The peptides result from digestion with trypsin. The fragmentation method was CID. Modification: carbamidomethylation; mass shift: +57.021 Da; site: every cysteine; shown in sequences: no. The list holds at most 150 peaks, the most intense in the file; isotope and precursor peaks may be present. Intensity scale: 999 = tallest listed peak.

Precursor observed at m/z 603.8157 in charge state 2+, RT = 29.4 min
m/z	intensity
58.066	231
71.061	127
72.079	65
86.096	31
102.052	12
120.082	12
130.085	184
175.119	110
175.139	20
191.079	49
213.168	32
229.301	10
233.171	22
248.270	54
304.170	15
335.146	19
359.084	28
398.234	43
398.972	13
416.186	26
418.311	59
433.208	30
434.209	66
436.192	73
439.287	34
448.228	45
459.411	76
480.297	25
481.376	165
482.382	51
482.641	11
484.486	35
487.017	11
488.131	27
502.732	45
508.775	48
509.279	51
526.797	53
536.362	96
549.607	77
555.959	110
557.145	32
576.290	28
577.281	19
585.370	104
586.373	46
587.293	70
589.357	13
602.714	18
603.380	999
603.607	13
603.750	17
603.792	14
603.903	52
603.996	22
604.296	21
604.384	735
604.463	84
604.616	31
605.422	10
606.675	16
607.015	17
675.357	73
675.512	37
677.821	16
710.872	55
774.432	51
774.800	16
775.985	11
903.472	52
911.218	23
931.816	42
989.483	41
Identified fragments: y1 (175.119); y5 (675.357); immonium V (72.079); y7 (903.472); y8++ isotope (509.279); y6 (774.432); b1 (191.079); y8++ (508.775); y3 (448.228); immonium L/I (86.096); b3 (433.208); y4 (576.290); y2 (335.146); b2 (304.170); immonium F (120.082)
Match: [+43.0058]-FLEVVQLCR
Confidence: 0.90
Chemical formula: C53H87N15O15S
Mass error: -4.8 ppm
Explained intensity: 13%
Neutral mass: 1205.617 Da
Residues the ladder does not order: none